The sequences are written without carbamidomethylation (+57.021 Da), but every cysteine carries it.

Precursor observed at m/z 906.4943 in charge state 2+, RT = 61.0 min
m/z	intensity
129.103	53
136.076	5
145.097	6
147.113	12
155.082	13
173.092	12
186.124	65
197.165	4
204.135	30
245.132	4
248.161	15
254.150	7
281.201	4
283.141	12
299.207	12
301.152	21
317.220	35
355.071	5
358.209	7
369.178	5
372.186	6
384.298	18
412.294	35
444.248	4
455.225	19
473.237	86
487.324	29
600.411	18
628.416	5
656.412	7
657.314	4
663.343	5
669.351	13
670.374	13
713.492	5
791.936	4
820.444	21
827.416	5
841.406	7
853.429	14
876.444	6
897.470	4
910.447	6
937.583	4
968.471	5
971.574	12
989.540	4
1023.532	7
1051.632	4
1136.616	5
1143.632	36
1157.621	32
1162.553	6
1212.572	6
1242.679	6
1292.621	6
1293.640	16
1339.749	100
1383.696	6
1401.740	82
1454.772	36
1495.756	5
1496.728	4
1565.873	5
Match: TAGKDPVGDEELLGILGK
Certainty: 0.99
PTMs: none
Elemental formula: C79H134N20O28
Share of listed intensity explained: 71%
Backbone bonds with an ion: 13 of 17
From protein: GatB/Yqey domain protein (BruAb1_1477, Q57C29)
Protein positions: 41-58
Taxon: Brucella abortus
Precursor neutral mass: 1810.974 Da
Fragment ions: 1339.749 (y13); 473.237 (b5); 186.124 (y2-H2O); 129.103 (y1-H2O); 1454.772 (y14); 1143.632 (y11); 412.294 (y4-H2O); 317.220 (y3); 204.135 (y2); 487.324 (y5); 301.152 (internal GKD); 820.444 (y16++); 455.225 (b5-H2O); 600.411 (y6); 155.082 (b2-H2O); 670.374 (y13++); 669.351 (b7); 173.092 (b2); 299.207 (y3-H2O); 971.574 (y9); 147.113 (y1); 254.150 (internal PVG); 358.209 (b4); 841.406 (b9); 145.097 (a2); 372.186 (internal AGKD); 1242.679 (y12); 1212.572 (b12); 713.492 (y7); 369.178 (internal DPVG); 1565.873 (y15-NH3); 663.343 (b13++); 1495.756 (b15); 897.470 (precursor-H2O++); 791.936 (y15++)

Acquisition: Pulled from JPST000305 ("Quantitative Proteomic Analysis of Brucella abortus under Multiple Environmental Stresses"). The sample originates from Brucella abortus. The proteins underwent trypsin digestion. MS/MS acquired on Q Exactive.